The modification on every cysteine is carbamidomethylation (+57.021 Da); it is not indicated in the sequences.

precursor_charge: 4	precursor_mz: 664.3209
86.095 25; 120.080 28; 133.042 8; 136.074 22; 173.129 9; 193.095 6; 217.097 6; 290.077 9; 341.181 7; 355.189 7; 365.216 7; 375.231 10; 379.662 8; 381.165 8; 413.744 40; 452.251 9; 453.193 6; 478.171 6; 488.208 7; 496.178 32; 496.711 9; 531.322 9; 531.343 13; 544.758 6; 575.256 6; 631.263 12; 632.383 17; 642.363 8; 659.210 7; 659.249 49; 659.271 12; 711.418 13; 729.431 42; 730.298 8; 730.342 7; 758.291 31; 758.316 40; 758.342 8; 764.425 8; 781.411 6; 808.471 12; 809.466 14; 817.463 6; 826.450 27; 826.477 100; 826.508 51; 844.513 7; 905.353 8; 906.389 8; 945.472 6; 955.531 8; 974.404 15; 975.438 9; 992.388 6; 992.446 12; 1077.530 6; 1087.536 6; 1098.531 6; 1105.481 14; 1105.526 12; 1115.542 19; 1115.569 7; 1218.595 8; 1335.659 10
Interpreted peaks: y3 at 375.231, y5 at 531.322, y6 at 632.383, y7 at 729.431, y7²⁺ at 365.216, y8 at 826.477, y8²⁺ at 413.744, y9 at 955.531, y10 at 1115.542, y12 at 1335.659, b5 at 496.178, b6 at 659.249, b7 at 758.316, b7²⁺ at 379.662, b8²⁺ at 453.193, b9²⁺ at 496.711, b10 at 1105.481, b11 at 1218.595, y7-H2O at 711.418, y8-H2O at 808.471, y8-NH3 at 809.466, y10-NH3 at 1098.531, b5-H2O at 478.171, b9-H2O at 974.404, internal PPTGV at 452.251, immonium L/I at 86.095, immonium F at 120.080, immonium C(cam) at 133.042, immonium Y at 136.074
Interpretation: HGGEDYVFSLLTGYCEPPTGVSLR (0.99)
Theoretical neutral mass: 2653.2483 Da; Precursor error: +2.3 ppm; Intensity explained: 62%; Source protein: Cytochrome c1, heme protein, mitochondrial (CYC1, P08574)

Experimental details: The biological source of the sample is Homo sapiens. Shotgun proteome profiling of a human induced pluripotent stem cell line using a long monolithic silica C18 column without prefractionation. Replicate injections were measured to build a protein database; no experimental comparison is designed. Digest: trypsin. Instrument of acquisition: TripleTOF 5600.